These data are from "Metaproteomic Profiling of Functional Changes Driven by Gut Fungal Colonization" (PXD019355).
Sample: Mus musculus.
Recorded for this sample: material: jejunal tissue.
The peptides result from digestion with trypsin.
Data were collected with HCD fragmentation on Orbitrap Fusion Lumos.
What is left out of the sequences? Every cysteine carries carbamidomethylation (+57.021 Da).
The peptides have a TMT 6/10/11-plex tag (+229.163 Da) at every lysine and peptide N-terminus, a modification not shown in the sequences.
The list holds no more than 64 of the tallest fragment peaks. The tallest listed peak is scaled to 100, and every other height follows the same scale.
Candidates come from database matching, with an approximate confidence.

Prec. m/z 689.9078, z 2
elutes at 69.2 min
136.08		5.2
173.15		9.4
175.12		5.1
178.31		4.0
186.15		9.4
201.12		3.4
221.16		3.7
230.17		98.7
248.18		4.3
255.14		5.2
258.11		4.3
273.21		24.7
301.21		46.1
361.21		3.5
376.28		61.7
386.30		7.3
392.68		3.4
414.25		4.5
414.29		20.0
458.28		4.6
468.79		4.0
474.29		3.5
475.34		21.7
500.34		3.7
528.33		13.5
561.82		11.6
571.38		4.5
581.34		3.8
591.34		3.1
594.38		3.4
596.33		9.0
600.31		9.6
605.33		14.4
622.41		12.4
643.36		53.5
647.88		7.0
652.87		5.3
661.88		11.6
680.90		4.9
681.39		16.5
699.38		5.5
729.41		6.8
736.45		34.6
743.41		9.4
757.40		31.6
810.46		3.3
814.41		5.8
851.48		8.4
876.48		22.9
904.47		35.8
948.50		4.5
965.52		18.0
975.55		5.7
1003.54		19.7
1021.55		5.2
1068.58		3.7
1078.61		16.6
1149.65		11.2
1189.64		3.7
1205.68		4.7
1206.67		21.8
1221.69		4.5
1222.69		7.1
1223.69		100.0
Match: ALNDNFVK
Estimated confidence: very high
Could also be: n/a
Modifications: only the fixed ones
Formula: C57[13C]8H105N13[15N]2O17
Calculated mass: 1377.8022 Da
Intensity explained: 63%
Bonds covered: 7 of 7
Precursor neutral mass: 1377.801 Da
Termini: one end was not made by the enzyme
Residues whose order the peaks leave open: none
Annotated peaks:
| m/z | ion |
|---|---|
| 376.28 | y1 |
| 475.34 | y2 |
| 622.41 | y3 |
| 736.45 | y4 |
| 851.48 | y5 |
| 965.52 | y6 |
| 1078.61 | y7 |
| 301.21 | b1 |
| 414.29 | b2 |
| 528.33 | b3 |
| 643.36 | b4 |
| 757.40 | b5 |
| 904.47 | b6 |
| 1003.54 | b7 |
| 948.50 | y6-NH3 |
| 273.21 | a1 |
| 386.30 | a2 |
| 500.34 | a3 |
| 729.41 | a5 |
| 876.48 | a6 |
| 975.55 | a7 |
| 680.90 | precursor-H2O++ |
| 681.39 | precursor-NH3++ |
| 230.17 | whole tag |